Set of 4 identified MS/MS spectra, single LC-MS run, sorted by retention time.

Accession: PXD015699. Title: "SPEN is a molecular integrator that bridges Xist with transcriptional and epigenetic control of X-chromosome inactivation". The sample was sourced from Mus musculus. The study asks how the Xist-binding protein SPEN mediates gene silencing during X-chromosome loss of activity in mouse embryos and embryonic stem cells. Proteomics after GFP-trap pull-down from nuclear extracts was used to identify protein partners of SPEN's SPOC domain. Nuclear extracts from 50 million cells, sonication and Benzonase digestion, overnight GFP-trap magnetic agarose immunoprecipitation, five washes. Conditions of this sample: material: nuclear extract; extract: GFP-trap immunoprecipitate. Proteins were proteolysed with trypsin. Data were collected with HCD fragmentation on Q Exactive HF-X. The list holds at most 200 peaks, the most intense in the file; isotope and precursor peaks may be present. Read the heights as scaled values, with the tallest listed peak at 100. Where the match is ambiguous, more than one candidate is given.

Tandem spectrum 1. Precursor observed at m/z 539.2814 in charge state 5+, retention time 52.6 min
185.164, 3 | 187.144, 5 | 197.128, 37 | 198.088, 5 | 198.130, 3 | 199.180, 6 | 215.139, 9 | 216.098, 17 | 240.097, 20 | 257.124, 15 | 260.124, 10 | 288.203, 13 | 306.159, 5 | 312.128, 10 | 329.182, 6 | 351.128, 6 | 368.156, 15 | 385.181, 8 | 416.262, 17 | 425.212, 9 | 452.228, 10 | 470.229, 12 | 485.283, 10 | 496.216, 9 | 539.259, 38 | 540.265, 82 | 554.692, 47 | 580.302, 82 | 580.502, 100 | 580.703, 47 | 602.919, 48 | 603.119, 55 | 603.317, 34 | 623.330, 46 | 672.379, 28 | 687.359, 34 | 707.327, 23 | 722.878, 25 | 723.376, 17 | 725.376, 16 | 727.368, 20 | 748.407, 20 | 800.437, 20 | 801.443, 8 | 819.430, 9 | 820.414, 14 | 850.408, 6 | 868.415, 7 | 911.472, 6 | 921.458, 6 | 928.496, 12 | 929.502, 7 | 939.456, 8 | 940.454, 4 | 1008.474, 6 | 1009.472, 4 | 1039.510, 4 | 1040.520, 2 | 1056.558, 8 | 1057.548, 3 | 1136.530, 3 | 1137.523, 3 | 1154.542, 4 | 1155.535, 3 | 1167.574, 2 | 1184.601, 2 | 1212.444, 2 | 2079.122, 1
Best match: SSHIEVSQASQLLQQQQQQQQLR
Reliability: 99%
Next best: none
Error: +0.7 ppm | Explained intensity: 17% | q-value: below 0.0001 | From protein: Nuclear receptor corepressor 1 (Ncor1, Q5RIM6)
Assigned peaks:
  288.203 y2
  312.128 b3
  416.262 y3
  425.212 b4
  470.229 b9^2
  672.379 y5
  800.437 y6
  801.443 y6+i
  850.408 b8-18
  868.415 b8
  911.472 y7-17
  928.496 y7
  929.502 y7+i
  939.456 b9
  940.454 b9+i
  1008.474 b10-18
  1009.472 b10-18+i
  1056.558 y8
  1136.530 b11-18
  1137.523 b11-17
  1154.542 b11
  1167.574 y9-17
  1184.601 y9

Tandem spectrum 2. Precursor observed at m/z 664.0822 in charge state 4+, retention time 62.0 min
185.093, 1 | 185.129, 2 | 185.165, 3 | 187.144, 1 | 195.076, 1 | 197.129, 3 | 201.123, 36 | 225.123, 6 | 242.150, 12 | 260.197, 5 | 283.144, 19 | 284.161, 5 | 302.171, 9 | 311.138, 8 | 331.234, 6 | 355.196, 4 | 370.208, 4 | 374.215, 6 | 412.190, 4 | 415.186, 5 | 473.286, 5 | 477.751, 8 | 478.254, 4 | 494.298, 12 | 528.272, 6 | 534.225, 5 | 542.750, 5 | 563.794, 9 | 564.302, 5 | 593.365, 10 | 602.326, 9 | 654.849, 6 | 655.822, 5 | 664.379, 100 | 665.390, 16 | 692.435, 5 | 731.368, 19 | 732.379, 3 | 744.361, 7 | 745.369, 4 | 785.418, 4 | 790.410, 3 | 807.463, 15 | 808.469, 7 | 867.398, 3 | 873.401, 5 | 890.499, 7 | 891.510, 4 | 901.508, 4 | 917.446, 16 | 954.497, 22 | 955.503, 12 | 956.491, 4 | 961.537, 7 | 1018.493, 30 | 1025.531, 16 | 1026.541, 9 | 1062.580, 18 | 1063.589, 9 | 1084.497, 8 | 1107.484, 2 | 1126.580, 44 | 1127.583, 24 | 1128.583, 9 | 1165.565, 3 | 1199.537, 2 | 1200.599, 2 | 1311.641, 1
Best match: LQQLVENIDKATTDPNECLICHR
Reliability: 90%
Next best: none
Error: -0.1 ppm | Explained intensity: 10% | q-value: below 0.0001 | From protein: Sal-like protein 4 (Sall4, Q8BX22)
Assigned peaks:
  225.123 b2-17
  242.150 b2
  370.208 b3
  415.186 y3
  528.272 y4
  542.750 y9^2
  744.361 y6
  745.369 y6+i
  785.418 b14^2
  873.401 y7
  1084.497 y9
  1199.537 y10
Probable second peptide in the scan: TVTAM[Oxidation]DVVYALK/2 at m/z 663.85, with b2 201.123, y2 260.197, b3 302.171, y3 331.234, y4 494.298, y5 593.365, y6 692.435, y7 807.463, y8 954.497, y9 1025.531, y10 1126.580

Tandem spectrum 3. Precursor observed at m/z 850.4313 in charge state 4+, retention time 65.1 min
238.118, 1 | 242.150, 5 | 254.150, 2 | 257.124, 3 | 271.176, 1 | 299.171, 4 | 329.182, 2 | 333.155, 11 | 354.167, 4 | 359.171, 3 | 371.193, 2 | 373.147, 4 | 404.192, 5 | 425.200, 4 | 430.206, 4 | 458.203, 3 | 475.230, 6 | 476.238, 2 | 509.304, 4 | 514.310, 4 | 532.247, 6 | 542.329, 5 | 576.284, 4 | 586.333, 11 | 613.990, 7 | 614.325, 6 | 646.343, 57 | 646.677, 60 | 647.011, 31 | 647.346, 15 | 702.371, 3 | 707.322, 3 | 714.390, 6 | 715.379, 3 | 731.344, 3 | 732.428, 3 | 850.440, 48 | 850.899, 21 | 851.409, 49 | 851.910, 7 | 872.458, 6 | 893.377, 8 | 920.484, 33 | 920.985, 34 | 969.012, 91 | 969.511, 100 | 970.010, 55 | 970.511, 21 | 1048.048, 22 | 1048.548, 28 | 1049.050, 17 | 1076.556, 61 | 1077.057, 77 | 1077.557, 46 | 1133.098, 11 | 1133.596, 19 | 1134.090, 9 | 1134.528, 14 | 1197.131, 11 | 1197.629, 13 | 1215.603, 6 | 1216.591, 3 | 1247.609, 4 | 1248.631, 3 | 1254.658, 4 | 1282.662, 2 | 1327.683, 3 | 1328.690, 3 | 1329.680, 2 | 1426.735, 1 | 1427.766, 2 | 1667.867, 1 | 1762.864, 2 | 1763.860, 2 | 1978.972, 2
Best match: FGQAATMEGIGAIGGTPPAFNRPAPGAEFAPNKR
Reliability: 90%
Next best: none
Error: -0.8 ppm | Explained intensity: 80% | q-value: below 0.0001 | From protein: Non-POU domain-containing octamer-binding protein (Nono, Q99K48)
Assigned peaks:
  242.150 internal-IGA
  257.124 internal-GQA
  299.171 internal-GIGA
  329.182 internal-IGGT
  333.155 b3
  404.192 b4
  430.206 internal-PAFN
  458.203 b5-17
  475.230 b5
  476.238 b5+i
  514.310 y4
  576.284 b6
  613.990 y17^3
  614.325 y17^3+i
  646.343 y18^3
  646.677 y18^3+i
  647.011 y18^3+2i
  647.346 y18^3+3i
  707.322 b7
  893.377 b9
  920.484 y17^2
  920.985 y17^2+i
  969.012 y18^2
  969.511 y18^2+i
  970.010 y18^2+2i
  970.511 y18^2+3i
  1048.048 y20^2
  1048.548 y20^2+i
  1049.050 y20^2+2i
  1076.556 y21^2
  1077.057 y21^2+i
  1077.557 y21^2+2i
  1133.098 y22^2
  1133.596 y22^2+i
  1134.090 y22^2+2i
  1134.528 b12
  1197.131 y24^2
  1197.629 y24^2+i
  1247.609 b13
  1254.658 y12

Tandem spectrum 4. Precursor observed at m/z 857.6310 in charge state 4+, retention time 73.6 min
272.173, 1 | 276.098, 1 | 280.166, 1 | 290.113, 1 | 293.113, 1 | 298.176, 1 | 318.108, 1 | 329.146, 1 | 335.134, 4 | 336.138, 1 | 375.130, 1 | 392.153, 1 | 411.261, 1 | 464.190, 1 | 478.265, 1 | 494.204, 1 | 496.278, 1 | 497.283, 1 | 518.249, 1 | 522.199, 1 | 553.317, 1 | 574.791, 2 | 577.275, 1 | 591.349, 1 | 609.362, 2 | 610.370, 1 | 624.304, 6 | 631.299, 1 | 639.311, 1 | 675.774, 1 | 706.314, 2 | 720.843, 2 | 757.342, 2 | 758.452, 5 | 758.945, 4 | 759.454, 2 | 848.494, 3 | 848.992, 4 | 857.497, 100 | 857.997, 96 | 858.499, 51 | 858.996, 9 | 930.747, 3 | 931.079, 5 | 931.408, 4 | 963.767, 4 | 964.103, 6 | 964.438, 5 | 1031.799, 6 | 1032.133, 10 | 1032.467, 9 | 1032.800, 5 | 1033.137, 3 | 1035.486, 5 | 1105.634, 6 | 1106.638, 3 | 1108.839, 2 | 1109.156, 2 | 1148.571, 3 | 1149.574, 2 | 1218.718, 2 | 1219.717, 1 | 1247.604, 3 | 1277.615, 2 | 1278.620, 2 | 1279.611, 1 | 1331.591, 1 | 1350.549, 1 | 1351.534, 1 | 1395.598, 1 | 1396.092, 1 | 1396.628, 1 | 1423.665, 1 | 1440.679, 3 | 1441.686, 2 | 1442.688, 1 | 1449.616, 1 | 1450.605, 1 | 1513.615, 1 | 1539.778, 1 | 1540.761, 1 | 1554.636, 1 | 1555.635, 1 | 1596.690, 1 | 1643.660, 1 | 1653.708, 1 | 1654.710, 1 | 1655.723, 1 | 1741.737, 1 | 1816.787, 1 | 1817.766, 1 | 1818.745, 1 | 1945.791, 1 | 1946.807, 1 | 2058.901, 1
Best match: NGYGFVEFEDSRDADDAVYELNSKELCGER
Reliability: 90%
Next best: none
Error: +0.1 ppm | Explained intensity: 23% | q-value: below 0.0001 | From protein: Serine/arginine-rich splicing factor 6 (Srsf6, Q3TWW8)
Assigned peaks:
  293.113 internal-YE
  318.108 b3-17
  335.134 b3
  336.138 b3+i
  375.130 b4-17
  392.153 b4
  464.190 y4
  518.249 y9^2
  522.199 b5-17
  574.791 y10^2
  577.275 y5
  639.311 y11^2
  706.314 y6
  720.843 y12^2
  757.342 y20^3
  930.747 y24^3
  931.079 y24^3+i
  931.408 y24^3+2i
  963.767 y25^3
  964.103 y25^3+i
  964.438 y25^3+2i
  1031.799 y27^3
  1032.133 y27^3+i
  1032.467 y27^3+2i
  1032.800 y27^3+3i
  1035.486 y9
  1148.571 y10
  1149.574 y10+i
  1277.615 y11
  1278.620 y11+i
  1395.598 y24^2
  1396.092 y24^2+i
  1423.665 y12-17
  1440.679 y12
  1441.686 y12+i
  1442.688 y12+2i